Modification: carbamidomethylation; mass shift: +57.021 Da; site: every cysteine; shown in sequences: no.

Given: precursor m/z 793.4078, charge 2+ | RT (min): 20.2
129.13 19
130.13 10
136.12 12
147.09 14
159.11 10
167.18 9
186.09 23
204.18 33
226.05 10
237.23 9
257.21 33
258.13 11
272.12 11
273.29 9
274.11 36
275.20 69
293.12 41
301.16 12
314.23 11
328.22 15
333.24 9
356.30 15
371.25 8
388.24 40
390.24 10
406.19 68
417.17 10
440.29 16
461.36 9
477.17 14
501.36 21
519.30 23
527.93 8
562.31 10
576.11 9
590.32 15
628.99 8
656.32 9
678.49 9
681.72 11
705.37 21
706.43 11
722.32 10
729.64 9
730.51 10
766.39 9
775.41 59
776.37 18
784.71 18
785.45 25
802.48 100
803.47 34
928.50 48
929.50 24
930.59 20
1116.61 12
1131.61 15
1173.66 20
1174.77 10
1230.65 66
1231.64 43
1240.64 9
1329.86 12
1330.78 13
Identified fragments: [(272.12, "y2 +PR"), (440.29, "y4 +PA"), (705.37, "y7 +PPA"), (802.48, "y8 +P"), (930.59, "y9 +Q"), (1116.61, "y11 +GE"), (1173.66, "y12 +G"), (1230.65, "y13 +G"), (1329.86, "y14 +V"), (186.09, "b3 +GGA"), (257.21, "b4 +A"), (356.30, "b5 +V"), (656.32, "b9"), (590.32, "y6-H2O"), (766.39, "b10-H2O"), (328.22, "a5"), (784.71, "prec-H2O++"), (706.43, "y7 isotope"), (803.47, "y8 isotope"), (1174.77, "y12 isotope"), (1231.64, "y13 isotope"), (1330.78, "y14 isotope")]
Plausible peptides:
1. GGAAVGGGEQPPPAPAPR	99%
Calculated mass: 1584.8009 Da
Error: +0.1 ppm
Matched intensity: 39%
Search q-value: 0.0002
Protein: Xylosyltransferase 1 (XYLT1, Q86Y38)
Protein's organism: Homo sapiens
Observed mass: 1584.801 Da

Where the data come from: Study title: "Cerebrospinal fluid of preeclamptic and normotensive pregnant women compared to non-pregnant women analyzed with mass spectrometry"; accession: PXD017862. Source species: Homo sapiens. Sample details: material: cerebrospinal fluid; clinical group: preeclampsia. The peptides come from proteins digested with trypsin. The data come from Orbitrap Fusion Lumos. MS2 resolution: low (0.5 m/z tolerance).